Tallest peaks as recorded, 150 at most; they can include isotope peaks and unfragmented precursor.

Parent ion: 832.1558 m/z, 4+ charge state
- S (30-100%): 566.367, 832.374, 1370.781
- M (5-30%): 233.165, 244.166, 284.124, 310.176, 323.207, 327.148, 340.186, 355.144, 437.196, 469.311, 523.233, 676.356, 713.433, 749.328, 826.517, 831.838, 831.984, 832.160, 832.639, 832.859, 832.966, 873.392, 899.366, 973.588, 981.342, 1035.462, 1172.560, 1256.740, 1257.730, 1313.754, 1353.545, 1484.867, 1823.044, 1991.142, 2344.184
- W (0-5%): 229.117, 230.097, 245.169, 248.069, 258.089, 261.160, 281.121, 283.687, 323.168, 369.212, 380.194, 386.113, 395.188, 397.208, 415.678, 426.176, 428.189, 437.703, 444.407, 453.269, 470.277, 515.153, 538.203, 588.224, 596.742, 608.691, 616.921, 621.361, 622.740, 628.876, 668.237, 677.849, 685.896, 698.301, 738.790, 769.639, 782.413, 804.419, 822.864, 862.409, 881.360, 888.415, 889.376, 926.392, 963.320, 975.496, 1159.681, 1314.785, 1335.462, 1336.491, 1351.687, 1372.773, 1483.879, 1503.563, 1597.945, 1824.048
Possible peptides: {"SC(cam)DKTHTC(triox)PPC(cam)PAPELLGGPSVFLFPPKPK": "85%"}
Precursor mass error: -1.2 ppm
Share of listed intensity explained: 54%
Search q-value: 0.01
Neutral mass: 3324.594 Da
Order not fixed by the main ion series: S1-C2, D3-T7, P12-A13, P14-L16, S21-V22, P27-K28, P29-K30
Assignments:
internal-PC(cam)-CO: 230.097
internal-FL-CO: 233.165
y2: 244.166
y2 M+1: 245.169
b2: 248.069
internal-PC(cam): 258.089
internal-FL: 261.160
y5²⁺: 283.687
internal-PPK: 323.207
internal-PEL: 340.186
internal-PPC(cam): 355.144
b7²⁺: 415.678
internal-PELL: 453.269
y4: 469.311
internal-FPPK: 470.277
internal-PPC(cam)PA: 523.233
y5: 566.367
b10²⁺: 588.224
internal-PAPELL: 621.361
y11²⁺: 628.876
b11²⁺: 668.237
y13²⁺: 685.896
y6: 713.433
y22³⁺: 782.413
y7: 826.517
precursor⁴⁺: 832.160
b8-H2O: 963.320
y8: 973.588
b8: 981.342
y10: 1159.681
y11: 1256.740
y12: 1313.754
b11: 1335.462
y13: 1370.781
y14: 1483.879
b13: 1503.563
y17: 1823.044
y17 M+1: 1824.048
y19: 1991.142

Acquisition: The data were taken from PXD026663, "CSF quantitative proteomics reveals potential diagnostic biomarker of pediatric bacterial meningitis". Origin (species): Homo sapiens. Protease used: trypsin. Acquired on Q Exactive. Charge deconvolution was applied to those fragments whose charge was readable.